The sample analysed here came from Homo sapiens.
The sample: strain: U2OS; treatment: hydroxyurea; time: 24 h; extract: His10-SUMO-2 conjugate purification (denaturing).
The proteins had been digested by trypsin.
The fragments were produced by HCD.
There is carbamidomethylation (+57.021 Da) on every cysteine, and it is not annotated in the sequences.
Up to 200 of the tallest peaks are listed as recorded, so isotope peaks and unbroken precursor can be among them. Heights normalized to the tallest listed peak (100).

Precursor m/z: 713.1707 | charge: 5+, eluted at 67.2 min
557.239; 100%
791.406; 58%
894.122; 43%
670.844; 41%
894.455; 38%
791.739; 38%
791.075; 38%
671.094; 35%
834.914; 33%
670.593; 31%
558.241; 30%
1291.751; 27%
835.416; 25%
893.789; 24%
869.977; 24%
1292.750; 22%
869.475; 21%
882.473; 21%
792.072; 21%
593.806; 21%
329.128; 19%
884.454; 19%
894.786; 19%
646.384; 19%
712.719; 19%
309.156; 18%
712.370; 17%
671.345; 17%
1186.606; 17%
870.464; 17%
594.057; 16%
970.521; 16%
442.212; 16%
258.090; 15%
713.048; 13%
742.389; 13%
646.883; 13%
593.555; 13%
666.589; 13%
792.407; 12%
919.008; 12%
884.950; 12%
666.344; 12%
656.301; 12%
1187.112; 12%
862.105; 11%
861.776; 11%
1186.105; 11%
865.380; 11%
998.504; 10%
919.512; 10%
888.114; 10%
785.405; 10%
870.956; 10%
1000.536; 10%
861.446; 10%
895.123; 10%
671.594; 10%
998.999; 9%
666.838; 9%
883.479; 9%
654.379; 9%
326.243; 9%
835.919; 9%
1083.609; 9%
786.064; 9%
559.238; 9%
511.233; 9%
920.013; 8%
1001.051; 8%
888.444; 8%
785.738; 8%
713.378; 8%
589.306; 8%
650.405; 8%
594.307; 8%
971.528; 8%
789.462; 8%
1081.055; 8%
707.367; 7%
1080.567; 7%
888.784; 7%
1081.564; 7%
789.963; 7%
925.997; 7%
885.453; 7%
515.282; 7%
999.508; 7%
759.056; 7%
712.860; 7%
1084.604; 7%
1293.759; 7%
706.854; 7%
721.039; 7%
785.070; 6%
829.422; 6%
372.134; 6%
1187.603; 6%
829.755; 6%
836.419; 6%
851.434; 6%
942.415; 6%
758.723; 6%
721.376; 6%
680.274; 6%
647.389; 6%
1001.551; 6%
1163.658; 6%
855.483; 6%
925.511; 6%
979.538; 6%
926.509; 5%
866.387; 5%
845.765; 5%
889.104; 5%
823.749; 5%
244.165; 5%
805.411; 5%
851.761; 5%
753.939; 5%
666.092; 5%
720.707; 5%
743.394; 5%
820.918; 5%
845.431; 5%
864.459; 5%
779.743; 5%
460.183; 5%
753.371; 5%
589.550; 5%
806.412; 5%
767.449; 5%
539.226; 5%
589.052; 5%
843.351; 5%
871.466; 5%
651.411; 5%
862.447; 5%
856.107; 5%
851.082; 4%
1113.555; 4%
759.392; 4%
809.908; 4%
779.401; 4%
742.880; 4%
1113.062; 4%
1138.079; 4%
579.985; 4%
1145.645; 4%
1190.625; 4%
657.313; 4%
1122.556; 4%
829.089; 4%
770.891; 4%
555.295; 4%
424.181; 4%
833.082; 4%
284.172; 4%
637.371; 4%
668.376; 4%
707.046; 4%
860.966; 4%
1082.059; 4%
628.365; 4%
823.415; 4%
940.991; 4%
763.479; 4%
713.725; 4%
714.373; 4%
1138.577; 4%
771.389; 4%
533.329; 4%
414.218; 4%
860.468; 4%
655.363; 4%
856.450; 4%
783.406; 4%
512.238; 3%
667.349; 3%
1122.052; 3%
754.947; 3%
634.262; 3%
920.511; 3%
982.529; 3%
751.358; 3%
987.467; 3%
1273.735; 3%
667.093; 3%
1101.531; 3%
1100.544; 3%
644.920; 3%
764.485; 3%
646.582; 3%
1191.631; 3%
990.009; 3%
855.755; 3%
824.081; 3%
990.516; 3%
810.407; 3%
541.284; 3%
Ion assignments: y2 +HK (284.172) | y9^2 (533.329) | y11 +PE (1291.751) | y11^2 (646.384) | y13^2 +SK (753.939) | y14^2 +A (789.462) | y15^2 +C (869.475) | y15^3 (579.985) | y16^2 +V (919.008) | y17^2 +Y (1000.536) | y18^2 +C (1080.567) | y18^3 (720.707) | y19^3 +N (758.723) | y20^2 +P (1186.105) | y20^3 (791.075) | y21^3 +N (829.089) | y22^3 +P (861.446) | y23^3 +P (893.789) | b3 +LLV (326.243) | b7 (767.449) | b8 +D (882.473) | b9 +P (979.538) | b11 +PN (1190.625) | y11-18 (1273.735) | y11-18^2 (637.371) | y15-18^2 (860.468) | b8-18 (864.459) | int PPN (309.156) | int PCA (329.128) | int PNC (372.134) | int DPPN (424.181) | int PCAL (442.212) | int CALD (460.183) | int PCALD (557.239) | int PNCYV (634.262) | int PCALD+i (558.241) | y11^2+i (646.883) | y11^2+2i (647.389) | y18^3+i (721.039) | y18^3+2i (721.376) | y19^3+i (759.056) | y19^3+2i (759.392) | y14^2+i (789.963) | y20^3+i (791.406) | y20^3+2i (791.739) | y20^3+3i (792.072) | y21^3+i (829.422) | y21^3+2i (829.755) | y15-18^2+i (860.966) | y22^3+i (861.776) | y22^3+2i (862.105) | y22^3+3i (862.447) | y15^2+i (869.977) | b8+i (883.479) | y23^3+i (894.122) | y23^3+2i (894.455) | y23^3+3i (894.786) | y16^2+i (919.512) | y16^2+2i (920.013) | y16^2+3i (920.511) | y20^2+i (1186.606) | y20^2+2i (1187.112) | b11+i (1191.631) | y11+i (1292.750) | y11+2i (1293.759)
Candidates, best first: {"LLVPCALDPPNPNCYVCASKPEVTVRLNVHK via the M+1 peak": 0.90}
Elemental formula: C156H254N44O45S3
Calculated mass: 3559.8102 Da
Organism: Homo sapiens
Order taken from the database: L1-V3, P4-L7, S19-K20, P21-E22, V23-V29, H30-K31